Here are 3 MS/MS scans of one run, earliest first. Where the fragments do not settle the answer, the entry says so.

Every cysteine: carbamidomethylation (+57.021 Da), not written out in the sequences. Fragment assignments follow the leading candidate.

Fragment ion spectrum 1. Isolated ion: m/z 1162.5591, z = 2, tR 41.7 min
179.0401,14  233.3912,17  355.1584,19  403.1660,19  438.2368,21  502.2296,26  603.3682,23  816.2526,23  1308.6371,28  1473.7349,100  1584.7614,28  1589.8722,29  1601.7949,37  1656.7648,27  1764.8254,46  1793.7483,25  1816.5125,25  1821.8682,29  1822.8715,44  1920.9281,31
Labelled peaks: {"1473.7349": "y13", "1601.7949": "y14", "1764.8254": "y15", "1821.8682": "y16", "1920.9281": "y17", "403.1660": "b4", "502.2296": "b5", "1584.7614": "y14-NH3", "1822.8715": "y16 isotope"}
Putative peptide: M[Oxidation]PSAVGYQPTLQTEMGALQER selected as M+1, 85%; or MP[Oxidation]SAVGYQPTLQTEMGALQER selected as M+1, 5%
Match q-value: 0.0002 | Organism: Anaerostipes caccae | Measured neutral mass: 2323.104 Da (M+1 peak) | Stretches of unproven order: M1-A4, P9-R21

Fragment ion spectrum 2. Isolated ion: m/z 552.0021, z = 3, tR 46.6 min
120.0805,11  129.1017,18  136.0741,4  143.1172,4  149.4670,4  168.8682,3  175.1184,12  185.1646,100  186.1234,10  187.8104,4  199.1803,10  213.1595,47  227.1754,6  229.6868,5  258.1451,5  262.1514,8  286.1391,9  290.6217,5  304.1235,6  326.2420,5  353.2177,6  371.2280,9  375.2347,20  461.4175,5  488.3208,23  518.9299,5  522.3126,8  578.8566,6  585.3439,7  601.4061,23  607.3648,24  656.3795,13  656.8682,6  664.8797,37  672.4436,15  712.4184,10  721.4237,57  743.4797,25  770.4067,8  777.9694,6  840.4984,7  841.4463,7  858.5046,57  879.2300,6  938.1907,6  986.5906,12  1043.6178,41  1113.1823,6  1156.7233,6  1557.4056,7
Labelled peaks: {"175.1184": "y1", "262.1514": "y2", "375.2347": "y3", "488.3208": "y4", "601.4061": "y5", "672.4436": "y6", "743.4797": "y7", "858.5046": "y8", "986.5906": "y9", "1043.6178": "y10", "522.3126": "y10^2+", "1156.7233": "y11", "578.8566": "y11^2+", "607.3648": "y12^2+", "664.8797": "y13^2+", "721.4237": "y14^2+", "777.9694": "y15^2+", "213.1595": "b2", "326.2420": "b3", "840.4984": "y8-H2O", "656.3795": "y13-NH3^2+", "712.4184": "y14-H2O^2+", "185.1646": "a2", "186.1234": "internal GK", "199.1803": "internal IL-CO", "227.1754": "internal IL", "286.1391": "internal LN[Deamidated]G"}
Putative peptide: VILN[Deamidated]GLGKDAALIISR, 99%
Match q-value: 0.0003 | Organism: Pseudoramibacter alactolyticus | Measured neutral mass: 1652.984 Da | Stretches of unproven order: none

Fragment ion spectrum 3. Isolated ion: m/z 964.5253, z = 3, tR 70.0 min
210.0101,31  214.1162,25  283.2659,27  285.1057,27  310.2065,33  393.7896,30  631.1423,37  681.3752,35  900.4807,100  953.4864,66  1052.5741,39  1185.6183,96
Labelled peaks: {"900.4807": "y8", "1185.6183": "y11", "953.4864": "b9", "1052.5741": "b10", "681.3752": "b13-H2O^2+"}
Putative peptide: KVDEIPAEAVLVDGLGVGDIGNIVLNDR selected as M+1, 60%
Measured neutral mass: 2890.554 Da (M+1 peak)

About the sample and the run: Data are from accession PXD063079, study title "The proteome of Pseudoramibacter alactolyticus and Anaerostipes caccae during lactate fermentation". Species in the dataset: Anaerostipes caccae and Pseudoramibacter alactolyticus. Conditions of this sample: material: cells; time: mid-exponential phase. Proteolysis: trypsin. Instrument: Q Exactive; fragmentation: HCD.